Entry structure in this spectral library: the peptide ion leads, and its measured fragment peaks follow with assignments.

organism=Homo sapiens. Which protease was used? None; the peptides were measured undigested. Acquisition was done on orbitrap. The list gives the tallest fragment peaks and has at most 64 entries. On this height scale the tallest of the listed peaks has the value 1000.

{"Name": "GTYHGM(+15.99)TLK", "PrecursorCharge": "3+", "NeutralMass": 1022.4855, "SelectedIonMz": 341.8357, "mzs": [129.103, 131.082, 132.066, 136.076, 141.066, 147.113, 159.077, 169.134, 173.129, 187.145, 195.088, 228.114, 237.124, 242.114, 259.165, 260.198, 273.136, 277.130, 284.104, 288.102, 301.130, 306.113, 306.174, 324.146, 331.116, 358.152, 360.030, 361.163, 361.246, 384.167, 403.264, 413.195, 425.162, 425.211, 441.190, 443.172, 448.280, 474.246, 492.257, 501.304, 507.242, 514.243, 538.245, 547.294, 556.256, 565.303, 588.225, 606.237, 611.424, 620.354, 638.364, 678.406, 683.345, 695.432, 702.362, 766.390, 780.486, 783.418, 801.426, 806.502, 823.529, 830.387, 865.424, 941.484], "intensities": [1000, 416, 103, 644, 58, 578, 151, 60, 244, 81, 90, 113, 178, 61, 516, 134, 209, 74, 240, 49, 516, 66, 54, 48, 181, 73, 268, 46, 107, 47, 46, 219, 67, 50, 161, 78, 78, 47, 95, 524, 59, 101, 49, 46, 55, 392, 74, 62, 179, 102, 930, 60, 347, 112, 810, 153, 164, 88, 240, 169, 238, 68, 209, 84], "annotation": ["y1-H2O", "a2", "", "Y immonium", "b2-H2O", "y1", "b2", "", "", "", "", "", "", "", "", "y2", "", "", "", "int. GM(+15.99)T-H2O", "", "int. GM(+15.99)T", "", "", "", "int. YHG", "", "", "y3", "", "", "", "", "", "b4-H2O", "int. HGM(+15.99)T", "", "", "", "y5-CH4SO", "", "", "", "y5-H2O", "", "y5", "", "", "", "", "y6-CH4SO", "", "", "", "y6", "", "", "", "y7-CH4SO", "", "", "", "y7", ""]}
Conf.: 0.99

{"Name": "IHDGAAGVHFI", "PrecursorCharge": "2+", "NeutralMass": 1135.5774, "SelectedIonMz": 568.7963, "mzs": [83.712, 84.045, 84.081, 86.097, 89.060, 101.071, 102.055, 110.072, 120.081, 129.103, 130.801, 130.812, 132.102, 133.086, 136.076, 159.092, 166.061, 166.086, 182.082, 188.071, 199.217, 205.097, 207.099, 223.156, 233.165, 234.124, 251.150, 253.094, 279.170, 285.135, 323.208, 366.177, 415.717, 416.230, 438.307, 493.252, 534.266, 580.278, 608.279, 622.296, 640.320, 643.357, 647.351, 648.354, 693.387, 721.363, 745.337, 755.347, 771.415, 858.420, 868.430, 873.416, 879.459, 886.443, 892.407, 910.418, 934.431, 977.493, 1005.495, 1010.497, 1023.501, 1118.573, 1135.653, 1136.587], "intensities": [111, 70, 223, 498, 61, 53, 62, 917, 426, 403, 94, 57, 77, 46, 181, 51, 432, 55, 46, 98, 90, 67, 64, 165, 65, 245, 656, 141, 143, 115, 67, 138, 57, 344, 72, 51, 110, 89, 420, 114, 61, 59, 105, 168, 49, 444, 488, 178, 217, 688, 105, 67, 106, 639, 252, 113, 64, 79, 177, 134, 1000, 72, 128, 215], "annotation": ["", "", "", "L/I immonium", "", "", "", "H immonium", "F immonium", "", "", "", "y1", "", "", "", "", "", "", "", "", "", "", "a2", "", "", "b2", "int. HD", "y2", "int. HF", "", "b3", "", "y3", "", "", "", "", "", "b7", "", "y6", "", "", "", "b8", "", "", "y8", "b9", "y9-H2O", "", "", "y9", "", "", "", "a10", "b10", "", "y10", "", "", "parent"]}
Conf.: 0.99

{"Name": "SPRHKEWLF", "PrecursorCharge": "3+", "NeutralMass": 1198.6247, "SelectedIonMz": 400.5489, "mzs": [120.081, 123.081, 125.060, 129.103, 130.066, 132.081, 136.076, 152.144, 159.092, 166.087, 169.086, 170.061, 197.165, 198.129, 225.021, 235.120, 244.214, 261.091, 261.644, 266.162, 272.137, 277.144, 311.183, 313.187, 323.184, 337.165, 341.195, 347.186, 365.160, 372.262, 373.167, 437.758, 438.246, 438.727, 450.258, 478.254, 494.286, 495.279, 507.318, 509.300, 522.280, 606.349, 607.365, 674.412, 707.397, 717.383, 729.388, 735.393, 747.408, 775.460, 803.453, 806.435, 848.477, 860.481, 877.501, 893.475, 901.514, 902.503, 919.530, 921.472, 961.539, 989.536, 1006.560, 1034.560], "intensities": [1000, 52, 20, 145, 221, 42, 208, 33, 272, 373, 33, 49, 20, 56, 20, 19, 17, 29, 48, 21, 20, 30, 20, 32, 22, 21, 74, 31, 27, 22, 32, 20, 35, 27, 24, 87, 179, 157, 19, 28, 243, 150, 23, 47, 43, 148, 31, 252, 34, 46, 137, 52, 68, 36, 124, 237, 25, 53, 194, 127, 229, 53, 362, 39], "annotation": ["F immonium", "", "", "", "", "", "", "", "W immonium", "y1", "", "", "", "", "", "", "", "", "", "int. HK", "", "", "", "", "b3-H2O", "", "b3", "", "", "", "", "", "", "", "a4", "b4", "", "", "", "", "", "b5", "", "", "a6", "b6-H2O", "", "b6", "", "", "", "", "", "", "", "a7", "", "", "", "b7", "", "", "a8", "b8"]}
Conf.: 0.99